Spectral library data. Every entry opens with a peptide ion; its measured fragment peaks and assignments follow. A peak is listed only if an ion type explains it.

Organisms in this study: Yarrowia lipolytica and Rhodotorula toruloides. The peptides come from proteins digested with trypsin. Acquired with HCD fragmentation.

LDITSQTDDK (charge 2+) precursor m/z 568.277
<pre>
1022.463 : 39 <y9>
1005.436 : 2 <y9-17>
1004.453 : 3 <y9-18>
907.436 : 57 <y8>
889.427 : 3 <y8-18>
794.353 : 100 <y7>
777.331 : 2 <y7-17>
776.343 : 5 <y7-18>
693.306 : 52 <y6>
675.296 : 3 <y6-18>
606.274 : 7 <y5>
589.249 : 3 <y5-17>
588.263 : 2 <y5-18>
559.767 : 1 <precursor-17(2+)>
559.275 : 4 <precursor-18(2+)>
502.730 : 1 <y9-18(2+)>
478.215 : 11 <y4>
454.223 : 6 <y8(2+)>
445.216 : 3 <y8-18(2+)>
443.251 : 6 <b4>
425.240 : 5 <b4-18>
397.681 : 1 <y7(2+)>
377.167 : 5 <y3>
342.203 : 8 <b3>
330.166 : 4 <internal DIT>
317.146 : 1 <internal TSQ>
314.208 : 2 <a3>
312.157 : 2 <internal DIT-18>
262.140 : 9 <y2>
229.118 : 37 <b2>
216.098 : 2 <internal SQ>
215.139 : 7 <internal IT>
201.123 : 23 <a2>
197.129 : 2 <internal IT-18>
187.144 : 4 <internal IT-28>
147.113 : 3 <y1>
129.102 : 2 <y1-18>
</pre>
Probability: 0.99

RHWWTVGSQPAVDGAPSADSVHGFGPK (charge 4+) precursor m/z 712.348
<pre>
1441.662 : 10 <y15>
1326.638 : 11 <y14>
1269.607 : 3 <y13>
1198.582 : 63 <y12>
1138.551 : 46 <b9>
1110.554 : 11 <a9>
1101.526 : 9 <y11>
1014.494 : 5 <y10>
1010.495 : 13 <b8>
992.477 : 13 <b8-18>
990.965 : 3 <y21(2+)>
943.456 : 9 <y9>
923.459 : 11 <b7>
910.432 : 7 <y19-17(2+)>
866.440 : 20 <b6>
854.915 : 100 <y18(2+)>
845.907 : 5 <y18-18(2+)>
828.429 : 8 <y8>
806.389 : 10 <y17(2+)>
770.871 : 22 <y16(2+)>
767.370 : 15 <b5>
761.861 : 3 <y16-18(2+)>
749.366 : 6 <b5-18>
721.338 : 26 <y15(2+)>
703.358 : 4 <b12(2+)>
666.324 : 12 <b4>
663.824 : 17 <y14(2+)>
653.823 : 11 <b11(2+)>
642.335 : 10 <y6>
618.305 : 5 <b10(2+)>
599.795 : 62 <y12(2+)>
590.788 : 4 <y12-18(2+)>
570.280 : 55 <y18(3+)>
569.779 : 27 <b9(2+)>
560.773 : 25 <b9-18(2+)>
551.265 : 5 <y11(2+)>
511.250 : 11 <internal PAVDGA>
505.748 : 5 <b8(2+)>
496.744 : 14 <b8-18(2+)>
480.246 : 9 <b3>
462.233 : 14 <b7(2+)>
433.722 : 5 <b6(2+)>
424.717 : 5 <b6-18(2+)>
384.189 : 7 <b5(2+)>
383.191 : 11 <internal PAVD>
375.184 : 9 <b5-18(2+)>
343.161 : 5 <internal AVDG>
333.665 : 3 <b4(2+)>
301.185 : 5 <y3>
294.165 : 7 <b2>
288.133 : 8 <internal WT>
273.116 : 3 <internal GSQ>
268.164 : 6 <internal PAV>
205.096 : 5 <internal GF>
169.096 : 14 <internal PA>
159.090 : 7 <immonium W>
145.060 : 4 <internal GS>
141.101 : 6 <internal PA-28>
</pre>
Probability: 0.99